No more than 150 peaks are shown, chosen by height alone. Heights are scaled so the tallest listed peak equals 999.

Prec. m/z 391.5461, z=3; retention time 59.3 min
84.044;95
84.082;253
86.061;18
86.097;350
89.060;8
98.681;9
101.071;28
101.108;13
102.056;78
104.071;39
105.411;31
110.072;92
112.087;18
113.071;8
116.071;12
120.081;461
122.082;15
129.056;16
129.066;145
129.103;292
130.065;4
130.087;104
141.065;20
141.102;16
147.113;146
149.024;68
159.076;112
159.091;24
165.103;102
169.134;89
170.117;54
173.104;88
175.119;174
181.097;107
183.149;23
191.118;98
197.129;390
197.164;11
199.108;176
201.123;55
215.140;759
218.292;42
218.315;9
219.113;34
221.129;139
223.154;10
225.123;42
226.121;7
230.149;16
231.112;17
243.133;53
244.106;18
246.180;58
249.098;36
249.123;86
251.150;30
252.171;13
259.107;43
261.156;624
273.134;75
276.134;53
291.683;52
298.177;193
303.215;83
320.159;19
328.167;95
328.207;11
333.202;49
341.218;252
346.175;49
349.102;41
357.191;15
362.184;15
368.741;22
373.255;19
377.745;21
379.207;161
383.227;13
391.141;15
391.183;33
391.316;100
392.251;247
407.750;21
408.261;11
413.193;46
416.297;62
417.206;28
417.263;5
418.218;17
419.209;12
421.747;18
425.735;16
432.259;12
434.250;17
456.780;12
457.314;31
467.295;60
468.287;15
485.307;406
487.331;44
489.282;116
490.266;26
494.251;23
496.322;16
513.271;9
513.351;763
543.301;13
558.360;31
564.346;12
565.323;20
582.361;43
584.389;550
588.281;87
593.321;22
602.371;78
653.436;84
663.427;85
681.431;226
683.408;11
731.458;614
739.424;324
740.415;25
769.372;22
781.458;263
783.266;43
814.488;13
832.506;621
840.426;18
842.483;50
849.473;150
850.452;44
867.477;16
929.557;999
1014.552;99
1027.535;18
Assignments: imm. F = 120.081, imm. L/I = 86.097, y6 = 739.424, y1-H2O = 129.103, imm. K-NH3 = 84.082, y1 = 147.113, y4 = 489.282, b2 = 159.076, y1-NH3 = 130.087, y8 = 1014.552, imm. Q-NH3 = 84.044, imm. H = 110.072, y5 = 602.371, y2 = 246.180, y7-NH3 = 850.452, imm. Q = 101.071, imm. W = 159.091, b2-H2O = 141.065, y7^2 = 434.250, y7 = 867.477, y7-NH3^2 = 425.735, b7-H2O^2 = 362.184, imm. K = 101.108, y9^2 = 543.301, y3 = 432.259
Proposed peptide: SAFQHLGWVK
Match probability: 99%
Formula: C56H81N15O13; Monoisotopic mass: 1171.6138 Da; Precursor mass error: +2.2 ppm; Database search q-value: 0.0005; Organism: Homo sapiens

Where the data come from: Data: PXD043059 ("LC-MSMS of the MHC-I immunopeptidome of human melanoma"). Sample from Homo sapiens. Tissue or cell lysis in CHAPS buffer, MHC I immunoprecipitation with W6/32 antibody beads, acid elution, C18 stage-tip peptide isolation; nanoLC-MS/MS on Orbitrap (Q Exactive HF / HF-X), positive mode, data-dependent acquisition. Conditions of this sample: extract: MHC class I immunoprecipitated peptides. The peptides were measured without protease digestion.